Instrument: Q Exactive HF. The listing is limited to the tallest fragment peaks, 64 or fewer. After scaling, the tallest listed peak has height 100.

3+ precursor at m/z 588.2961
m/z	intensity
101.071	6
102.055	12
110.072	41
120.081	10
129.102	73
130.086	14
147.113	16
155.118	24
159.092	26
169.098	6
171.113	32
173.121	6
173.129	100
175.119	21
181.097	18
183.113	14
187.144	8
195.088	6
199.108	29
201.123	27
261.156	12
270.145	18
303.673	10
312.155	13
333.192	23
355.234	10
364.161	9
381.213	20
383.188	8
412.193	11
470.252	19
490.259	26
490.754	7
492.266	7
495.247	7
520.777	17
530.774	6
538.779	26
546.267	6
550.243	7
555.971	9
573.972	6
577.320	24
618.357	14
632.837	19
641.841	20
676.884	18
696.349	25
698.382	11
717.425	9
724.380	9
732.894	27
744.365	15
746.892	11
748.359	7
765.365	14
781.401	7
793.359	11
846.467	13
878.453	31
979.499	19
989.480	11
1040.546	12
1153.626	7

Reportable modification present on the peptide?
Yes. What should be reported: phosphorylation on S3.

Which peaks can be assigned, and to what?
- a(2), 173.129
- y(1)-H2O, 129.102
- Imm-H, 110.072
- int(IG), 171.113
- b(2), 201.123
- y(13)-H3PO4²⁺, 732.894
- y(4), 490.259
- y(10)²⁺, 577.320
- y(11)²⁺, 641.841
- y(11)-H2O²⁺, 632.837
- b(3)-H3PO4, 270.145
- y(9)²⁺, 520.777
- y(1), 147.113
- b(2)-H2O, 183.113
- y(1)-NH3, 130.086
- y(5), 618.357
- y(7), 846.467
- y(9), 1040.546
- y(2), 261.156
- Imm-E, 102.055
- y(12)²⁺, 698.382
- y(6), 717.425
- y(10), 1153.626
- y(8)²⁺, 492.266
- int(GH), 195.088
- Imm-Q, 101.071

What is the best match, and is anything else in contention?
SLS[Phospho]IEIGHEVKTQNK
Confidence: 95%

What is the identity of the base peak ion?
The m/z 173.129 peak is a(2), meaning the first 2 residues (SL), charge 1+, minus CO.

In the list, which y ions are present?
y1, y2, y4, y5, y6, y7, y8, y9, y10, y11 and y12.